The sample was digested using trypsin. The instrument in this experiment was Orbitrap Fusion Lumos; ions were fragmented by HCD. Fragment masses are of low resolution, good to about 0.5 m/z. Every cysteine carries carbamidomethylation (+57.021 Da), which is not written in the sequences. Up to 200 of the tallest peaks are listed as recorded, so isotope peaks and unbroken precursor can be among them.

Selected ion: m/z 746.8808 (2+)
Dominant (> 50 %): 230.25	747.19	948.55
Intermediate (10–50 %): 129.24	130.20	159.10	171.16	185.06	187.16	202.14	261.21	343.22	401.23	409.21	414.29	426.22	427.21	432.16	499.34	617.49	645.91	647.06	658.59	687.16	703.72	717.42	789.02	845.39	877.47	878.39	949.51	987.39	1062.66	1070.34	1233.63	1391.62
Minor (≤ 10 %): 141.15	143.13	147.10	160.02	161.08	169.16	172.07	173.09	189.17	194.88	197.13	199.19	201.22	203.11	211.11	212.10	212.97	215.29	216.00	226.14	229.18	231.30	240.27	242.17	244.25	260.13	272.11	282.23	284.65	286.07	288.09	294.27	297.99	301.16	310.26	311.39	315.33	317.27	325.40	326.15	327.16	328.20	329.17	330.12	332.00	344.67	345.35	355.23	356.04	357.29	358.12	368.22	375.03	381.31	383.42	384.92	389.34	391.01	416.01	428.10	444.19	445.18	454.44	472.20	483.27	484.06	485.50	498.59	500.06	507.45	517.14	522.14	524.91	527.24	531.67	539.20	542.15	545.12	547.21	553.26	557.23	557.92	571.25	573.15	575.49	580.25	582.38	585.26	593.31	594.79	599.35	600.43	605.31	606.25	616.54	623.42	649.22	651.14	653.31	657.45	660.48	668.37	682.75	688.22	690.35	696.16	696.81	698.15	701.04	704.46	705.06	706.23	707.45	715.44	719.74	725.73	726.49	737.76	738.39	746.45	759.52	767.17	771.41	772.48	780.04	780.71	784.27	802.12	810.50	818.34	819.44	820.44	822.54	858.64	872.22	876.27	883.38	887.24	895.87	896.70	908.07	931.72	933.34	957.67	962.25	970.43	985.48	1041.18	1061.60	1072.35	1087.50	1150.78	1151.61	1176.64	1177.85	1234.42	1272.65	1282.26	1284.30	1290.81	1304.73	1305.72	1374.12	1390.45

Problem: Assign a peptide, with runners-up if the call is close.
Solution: STAGDIACAFRPVK (confidence 0.99)

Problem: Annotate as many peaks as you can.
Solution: y1 at 147.10, a2 at 161.08, b2-H2O at 171.16, b2 at 189.17, y2-NH3 at 229.18, b3-H2O at 242.17, b3 at 260.13, y3-NH3 at 326.15, y3 at 343.22, b5 at 432.16, y4 at 499.34, b6-H2O at 527.24, y11++ at 617.49, y6 at 717.42, y7 at 877.47, y7 13C at 878.39, y8 at 948.55, y8 13C at 949.51, y9 at 1061.60, y10 at 1176.64, y11 at 1233.63, y12 at 1304.73, y12 13C at 1305.72

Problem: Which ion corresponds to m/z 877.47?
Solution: m/z 877.47 corresponds to y7, i.e. the last 7 residues (CAFRPVK), charge 1+.

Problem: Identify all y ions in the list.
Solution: y1, y3, y4, y6, y7, y8, y9, y10, y11 and y12.